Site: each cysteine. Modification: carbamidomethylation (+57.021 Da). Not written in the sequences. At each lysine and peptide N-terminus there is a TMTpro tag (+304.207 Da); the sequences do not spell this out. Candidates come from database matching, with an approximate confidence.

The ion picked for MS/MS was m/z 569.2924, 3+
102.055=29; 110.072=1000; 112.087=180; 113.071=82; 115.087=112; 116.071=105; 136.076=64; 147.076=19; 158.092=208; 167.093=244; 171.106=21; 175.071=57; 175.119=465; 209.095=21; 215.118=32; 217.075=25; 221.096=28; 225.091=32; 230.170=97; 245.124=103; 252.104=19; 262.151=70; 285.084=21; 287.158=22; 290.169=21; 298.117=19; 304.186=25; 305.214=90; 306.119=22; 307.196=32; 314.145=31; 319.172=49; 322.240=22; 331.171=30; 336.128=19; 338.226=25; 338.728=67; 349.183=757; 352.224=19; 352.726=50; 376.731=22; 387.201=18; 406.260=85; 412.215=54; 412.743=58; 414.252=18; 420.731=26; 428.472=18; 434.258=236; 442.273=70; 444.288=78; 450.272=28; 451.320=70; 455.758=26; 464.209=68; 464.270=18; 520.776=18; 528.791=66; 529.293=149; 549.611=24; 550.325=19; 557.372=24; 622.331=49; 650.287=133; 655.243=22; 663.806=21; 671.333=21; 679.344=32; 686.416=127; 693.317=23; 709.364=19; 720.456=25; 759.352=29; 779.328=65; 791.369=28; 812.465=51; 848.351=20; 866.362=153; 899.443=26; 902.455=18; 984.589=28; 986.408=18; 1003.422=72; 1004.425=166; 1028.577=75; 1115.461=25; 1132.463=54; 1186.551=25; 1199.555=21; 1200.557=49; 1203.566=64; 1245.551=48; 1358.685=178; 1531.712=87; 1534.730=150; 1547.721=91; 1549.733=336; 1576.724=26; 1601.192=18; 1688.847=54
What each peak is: 102.055 = E immonium, 110.072 = H immonium, 112.087 = R-NH3 immonium, 147.076 = SS-CO internal, 158.092 = y1-NH3+, 175.071 = SS internal, 175.119 = y1+, 245.124 = y2-NH3+, 262.151 = y2+, 305.214 = tag ion, 331.171 = y3-H2O+, 349.183 = y3+, 352.224 = b3++, 455.758 = b5-NH3++, 464.209 = y4+, 464.270 = b5++, 528.791 = b6++, 557.372 = b2-NH3+, 650.287 = y5+, 679.344 = b8++, 686.416 = b3-NH3+, 779.328 = y6+, 848.351 = y7-H2O+, 866.362 = y7+, 1003.422 = y8+, 1132.463 = y9+, 1245.551 = y10+
Sequence: RLEHSEWDSSR, very strong
PTMs: only the fixed ones; Formula: C66[13C]7H113N21[15N]2O24; Error: +2.9 ppm; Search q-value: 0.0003; From protein: Golgin subfamily B member 1 (GOLGB1, Q14789); Residues: 3180-3190; Protein's organism: Homo sapiens; Neutral mass: 1704.855 Da

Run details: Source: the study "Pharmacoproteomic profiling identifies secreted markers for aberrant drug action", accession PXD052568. The biological material was derived from Homo sapiens. The peptides result from digestion with trypsin.